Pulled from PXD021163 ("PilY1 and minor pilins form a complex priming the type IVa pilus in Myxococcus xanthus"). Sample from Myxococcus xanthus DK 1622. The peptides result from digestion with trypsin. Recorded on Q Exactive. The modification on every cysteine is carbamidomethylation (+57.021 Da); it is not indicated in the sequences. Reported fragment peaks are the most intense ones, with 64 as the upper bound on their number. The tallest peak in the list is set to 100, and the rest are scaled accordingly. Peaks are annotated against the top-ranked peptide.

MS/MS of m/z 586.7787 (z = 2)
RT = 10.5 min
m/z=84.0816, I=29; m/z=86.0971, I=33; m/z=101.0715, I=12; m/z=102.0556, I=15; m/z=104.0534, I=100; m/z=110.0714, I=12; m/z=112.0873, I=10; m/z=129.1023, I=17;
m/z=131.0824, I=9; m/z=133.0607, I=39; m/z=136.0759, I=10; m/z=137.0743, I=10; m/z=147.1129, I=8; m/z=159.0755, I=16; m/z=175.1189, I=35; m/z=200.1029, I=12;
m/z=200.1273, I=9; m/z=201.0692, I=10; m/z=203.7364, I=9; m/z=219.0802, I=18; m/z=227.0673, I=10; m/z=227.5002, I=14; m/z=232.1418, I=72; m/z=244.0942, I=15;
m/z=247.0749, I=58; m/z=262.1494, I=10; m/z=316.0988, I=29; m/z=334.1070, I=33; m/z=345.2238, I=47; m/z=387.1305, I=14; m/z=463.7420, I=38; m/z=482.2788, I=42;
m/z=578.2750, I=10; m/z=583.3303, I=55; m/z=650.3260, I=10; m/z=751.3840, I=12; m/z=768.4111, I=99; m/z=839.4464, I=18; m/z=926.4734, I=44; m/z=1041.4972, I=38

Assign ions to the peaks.
86.0971 -> immonium L/I, 101.0715 -> immonium Q, 104.0534 -> immonium M, 110.0714 -> immonium H, 112.0873 -> immonium R-NH3, 131.0824 -> int(SA-CO), 159.0755 -> int(SA), 175.1189 -> y1, 219.0802 -> a2, 232.1418 -> y2, 247.0749 -> b2, 316.0988 -> b3-H2O, 334.1070 -> b3, 345.2238 -> y3, 387.1305 -> b4-H2O, 463.7420 -> y9++, 482.2788 -> y4, 583.3303 -> y5, 751.3840 -> y7-NH3, 768.4111 -> y7, 839.4464 -> y8, 926.4734 -> y9, 1041.4972 -> y10

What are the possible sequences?
MDSAGQTHIGR (confidence 0.99)

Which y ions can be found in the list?
y1, y2, y3, y4, y5, y7, y8, y9 and y10.

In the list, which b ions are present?
b2 and b3.

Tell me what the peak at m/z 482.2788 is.
Peak at m/z 482.2788, assigned y4: the last 4 residues (HIGR), charge 1+.